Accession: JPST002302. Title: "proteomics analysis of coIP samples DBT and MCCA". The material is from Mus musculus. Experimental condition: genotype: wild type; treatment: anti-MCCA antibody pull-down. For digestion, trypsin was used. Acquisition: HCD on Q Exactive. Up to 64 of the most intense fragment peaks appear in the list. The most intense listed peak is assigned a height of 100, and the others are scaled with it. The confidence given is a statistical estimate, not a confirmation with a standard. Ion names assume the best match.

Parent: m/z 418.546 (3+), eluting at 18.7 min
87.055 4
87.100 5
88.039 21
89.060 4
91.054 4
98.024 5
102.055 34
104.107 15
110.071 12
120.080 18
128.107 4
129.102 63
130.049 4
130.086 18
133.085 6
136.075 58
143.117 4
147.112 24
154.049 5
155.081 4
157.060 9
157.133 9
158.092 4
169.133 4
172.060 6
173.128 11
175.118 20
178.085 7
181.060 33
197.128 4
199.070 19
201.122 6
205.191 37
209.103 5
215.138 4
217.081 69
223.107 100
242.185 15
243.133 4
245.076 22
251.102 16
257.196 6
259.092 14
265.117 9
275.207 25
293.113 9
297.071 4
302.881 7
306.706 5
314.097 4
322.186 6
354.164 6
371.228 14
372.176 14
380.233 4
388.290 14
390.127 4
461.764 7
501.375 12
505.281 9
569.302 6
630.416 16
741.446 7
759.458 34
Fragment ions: [(147.112, "y1"), (275.207, "y2"), (388.290, "y3"), (501.375, "y4"), (630.416, "y5"), (759.458, "y6"), (380.233, "y6 2+"), (461.764, "y7 2+"), (505.281, "y8 2+"), (245.076, "b2"), (129.102, "y1-H2O"), (130.086, "y1-NH3"), (257.196, "y2-H2O"), (306.706, "y5-H2O 2+"), (741.446, "y6-H2O"), (371.228, "y6-H2O 2+"), (314.097, "b3-H2O"), (88.039, "a1"), (217.081, "a2"), (354.164, "int EEL-H2O"), (372.176, "int EEL"), (102.055, "immonium E"), (136.075, "immonium Y")]
Potential peptides:
  DESYEELLKK	confident
PTMs: none
Taxon: Mus musculus